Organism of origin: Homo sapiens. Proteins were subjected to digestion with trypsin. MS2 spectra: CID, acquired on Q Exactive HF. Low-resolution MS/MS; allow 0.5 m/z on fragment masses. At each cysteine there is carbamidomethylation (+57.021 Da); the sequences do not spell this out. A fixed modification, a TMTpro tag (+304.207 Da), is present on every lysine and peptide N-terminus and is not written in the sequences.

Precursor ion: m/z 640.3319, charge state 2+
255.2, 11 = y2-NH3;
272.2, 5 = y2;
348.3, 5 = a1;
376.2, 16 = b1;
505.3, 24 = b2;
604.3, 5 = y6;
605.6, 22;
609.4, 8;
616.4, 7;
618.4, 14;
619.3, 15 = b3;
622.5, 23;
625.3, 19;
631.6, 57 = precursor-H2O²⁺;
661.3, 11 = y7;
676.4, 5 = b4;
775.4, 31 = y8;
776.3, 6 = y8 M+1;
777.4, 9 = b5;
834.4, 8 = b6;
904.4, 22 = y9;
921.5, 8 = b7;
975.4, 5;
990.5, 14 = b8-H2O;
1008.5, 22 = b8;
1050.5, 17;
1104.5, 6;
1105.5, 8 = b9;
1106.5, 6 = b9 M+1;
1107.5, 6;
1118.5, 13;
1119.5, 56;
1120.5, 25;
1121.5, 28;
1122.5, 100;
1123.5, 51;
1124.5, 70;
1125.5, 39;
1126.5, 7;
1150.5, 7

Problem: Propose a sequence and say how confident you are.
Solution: AENGTGSSPR [firm, 99%]

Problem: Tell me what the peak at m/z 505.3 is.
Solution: m/z 505.3 corresponds to b2, i.e. the first 2 residues (AE), charge 1+.

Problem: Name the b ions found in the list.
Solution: b1, b2, b3, b4, b5, b6, b7, b8 and b9.

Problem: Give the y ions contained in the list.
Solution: y2, y6, y7, y8 and y9.

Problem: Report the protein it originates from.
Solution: Exosome complex component RRP46 (EXOSC5, Q9NQT4), residues 13 to 22.